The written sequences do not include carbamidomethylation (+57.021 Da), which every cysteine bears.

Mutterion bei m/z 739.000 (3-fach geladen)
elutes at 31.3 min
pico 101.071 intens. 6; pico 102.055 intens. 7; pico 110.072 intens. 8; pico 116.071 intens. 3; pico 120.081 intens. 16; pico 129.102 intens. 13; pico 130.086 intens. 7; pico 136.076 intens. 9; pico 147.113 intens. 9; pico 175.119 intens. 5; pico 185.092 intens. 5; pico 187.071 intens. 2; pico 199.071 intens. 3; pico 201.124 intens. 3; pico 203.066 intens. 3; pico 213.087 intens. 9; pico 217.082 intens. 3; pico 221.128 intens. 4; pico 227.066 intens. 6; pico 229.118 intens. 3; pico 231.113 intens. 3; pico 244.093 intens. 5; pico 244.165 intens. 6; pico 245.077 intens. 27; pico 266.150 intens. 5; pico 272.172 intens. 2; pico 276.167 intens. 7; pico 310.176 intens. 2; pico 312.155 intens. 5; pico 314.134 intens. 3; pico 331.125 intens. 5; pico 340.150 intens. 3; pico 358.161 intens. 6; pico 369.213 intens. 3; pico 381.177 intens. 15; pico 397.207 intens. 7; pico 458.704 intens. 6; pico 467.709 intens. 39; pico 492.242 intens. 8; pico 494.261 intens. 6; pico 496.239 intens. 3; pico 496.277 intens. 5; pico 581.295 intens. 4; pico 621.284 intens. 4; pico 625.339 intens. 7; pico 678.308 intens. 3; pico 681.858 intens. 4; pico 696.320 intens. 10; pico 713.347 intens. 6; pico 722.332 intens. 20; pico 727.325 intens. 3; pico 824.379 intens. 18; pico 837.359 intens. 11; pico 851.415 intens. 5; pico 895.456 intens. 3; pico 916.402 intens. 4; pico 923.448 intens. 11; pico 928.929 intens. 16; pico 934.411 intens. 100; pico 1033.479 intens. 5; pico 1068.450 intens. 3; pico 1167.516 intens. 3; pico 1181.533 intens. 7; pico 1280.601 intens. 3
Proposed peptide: EDIPPADLSDQVPDTESETR as its M+1 isotope 90%
PTMs: none | Elemental formula: C91H144N24O40 | Calculated mass: 2212.9972 Da | Explained intensity: 69% | Taxon: Homo sapiens | Observed mass: 2213.978 Da (M+1 peak) | Order not fixed by the main ion series: E1-D2, P4-L8, S9-Q11, S17-E18
Interpreted peaks:
- 101.071: Imm-Q
- 102.055: a1+
- 175.119: y1+
- 185.092: int PD-CO
- 187.071: int AD
- 201.124: int LS
- 203.066: int SD
- 213.087: int PD
- 217.082: a2+
- 227.066: b2-H2O+
- 229.118: int DI
- 244.093: int DQ
- 245.077: b2+
- 266.150: int PPA
- 276.167: y2+
- 312.155: int VPD
- 314.134: int PDT
- 331.125: int SDQ
- 340.150: b3-H2O+
- 358.161: b3+
- 381.177: int PPAD
- 397.207: int PADL
- 458.704: y8-H2O++
- 467.709: y8++
- 492.242: y4+
- 494.261: int PPADL
- 581.295: int PPADLS
- 621.284: y5+
- 722.332: y6+
- 837.359: y7+
- 851.415: b8+
- 916.402: y8-H2O+
- 928.929: y17++
- 934.411: y8+
- 1033.479: y9+
- 1181.533: b11+
- 1280.601: b12+

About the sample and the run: Source species: Homo sapiens. The sample: material: blood plasma; clinical group: obesity; extract: undepleted plasma digest. Protease: trypsin. For these spectra the fragmentation method was HCD.